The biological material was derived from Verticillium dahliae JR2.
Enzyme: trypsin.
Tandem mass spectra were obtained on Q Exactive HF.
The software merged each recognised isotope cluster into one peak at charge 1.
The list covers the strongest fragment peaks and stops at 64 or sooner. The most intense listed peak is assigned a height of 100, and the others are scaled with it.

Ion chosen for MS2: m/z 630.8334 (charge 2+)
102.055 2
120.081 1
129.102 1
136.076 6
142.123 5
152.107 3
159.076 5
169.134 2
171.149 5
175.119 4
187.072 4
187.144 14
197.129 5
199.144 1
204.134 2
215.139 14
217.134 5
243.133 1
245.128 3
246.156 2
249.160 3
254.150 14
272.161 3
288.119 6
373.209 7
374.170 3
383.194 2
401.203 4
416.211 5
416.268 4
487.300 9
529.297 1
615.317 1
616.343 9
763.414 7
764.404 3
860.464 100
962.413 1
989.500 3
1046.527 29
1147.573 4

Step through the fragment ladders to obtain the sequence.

In neutral form, the 2+ precursor at m/z 630.8334 has a mass of 1259.652 Da.

The y series goes from the C-terminus, and its starting value is water plus a proton (19.018):
y1 175.119: +156.101 = R
y2 246.156: +71.037 = A
y? 487.300: +241.144 = possibly L/I + Q (order not shown)
y? 616.343: +129.043 = E
y? 763.414: +147.071 = F
y? 860.464: +97.050 = P
y? 989.500: +129.036 = E
y? 1046.527: +57.027 = G
y? 1147.573: +101.046 = T
What is left from the last y ion to MH+: 113.09 = L/I

Starting from a proton (1.007), the b series reads from the N-terminus:
b2 215.139: +214.132 = possibly L/I + T (order not shown)
b3 272.161: +57.022 = G
b4 401.203: +129.042 = E

These singly charged ions give only part of the sequence: LTGEPFE[241.144 Da]AR. Read L as L or I.

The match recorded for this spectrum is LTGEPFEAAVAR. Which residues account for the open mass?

The gap of 241.144 is AAV, calculated 241.143.
Total: 1259.651 Da calculated, 1259.652 Da from the precursor.

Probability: 99%
Interpreted peaks:
m/z 860.464: y8
m/z 1046.527: y10
m/z 215.139: b2
m/z 187.144: a2
m/z 254.150: b3-H2O
m/z 616.343: y6
m/z 487.300: y5
m/z 763.414: y7
m/z 373.209: a4
m/z 288.119: internal TGE
m/z 159.076: internal TG
m/z 217.134: internal PF-CO
m/z 197.129: b2-H2O
m/z 1147.573: y11
m/z 401.203: b4
m/z 187.072: internal GE
m/z 175.119: y1
m/z 245.128: internal PF
m/z 989.500: y9
m/z 272.161: b3
m/z 374.170: internal EPF
m/z 102.055: E immonium
m/z 383.194: b4-H2O
m/z 246.156: y2
m/z 120.081: F immonium
m/z 615.317: internal PFEAAV